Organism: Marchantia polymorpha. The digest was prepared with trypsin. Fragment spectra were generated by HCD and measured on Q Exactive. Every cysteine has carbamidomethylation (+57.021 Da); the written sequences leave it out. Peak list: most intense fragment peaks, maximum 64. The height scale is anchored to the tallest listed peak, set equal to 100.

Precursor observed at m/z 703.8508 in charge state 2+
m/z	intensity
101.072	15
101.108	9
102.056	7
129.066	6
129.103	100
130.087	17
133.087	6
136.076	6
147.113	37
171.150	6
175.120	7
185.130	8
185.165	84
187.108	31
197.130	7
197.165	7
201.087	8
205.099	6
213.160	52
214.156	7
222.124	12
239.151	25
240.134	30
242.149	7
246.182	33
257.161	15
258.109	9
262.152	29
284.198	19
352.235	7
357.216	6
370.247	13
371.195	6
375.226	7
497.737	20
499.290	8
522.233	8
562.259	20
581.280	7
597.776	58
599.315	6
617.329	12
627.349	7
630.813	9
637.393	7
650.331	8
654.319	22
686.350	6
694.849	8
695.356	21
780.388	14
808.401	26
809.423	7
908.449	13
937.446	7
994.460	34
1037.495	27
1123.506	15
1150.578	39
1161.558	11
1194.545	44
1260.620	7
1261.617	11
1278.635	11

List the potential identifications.
VIAEGEGTKMESR
Confidence: 99%
Runners-up: none close

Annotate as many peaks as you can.
175.120  y1+
262.152  y2+
522.233  y4+
650.331  y5+
808.401  y7+
937.446  y8+
994.460  y9+
497.737  y9++
1123.506  y10+
562.259  y10++
1194.545  y11+
597.776  y11++
654.319  y12++
213.160  b2+
284.198  b3+
185.165  a2+
694.849  prec-H2O++
185.130  int. IA
201.087  int. AE
258.109  int. AEG
371.195  int. IAEG
101.108  immonium K
102.056  immonium E
Looks chimeric with: KQIEQYNQEVK (2+, m/z 703.87): y1+ 147.113, y2+ 246.182, b2+ 257.161, b3+ 370.247, y3+ 375.226, b4+ 499.290, y5+ 617.329, b5+ 627.349, y6+ 780.388, y7+ 908.449, y8+ 1037.495, y9+ 1150.578, b9+ 1161.558, b10+ 1260.620, y10+ 1278.635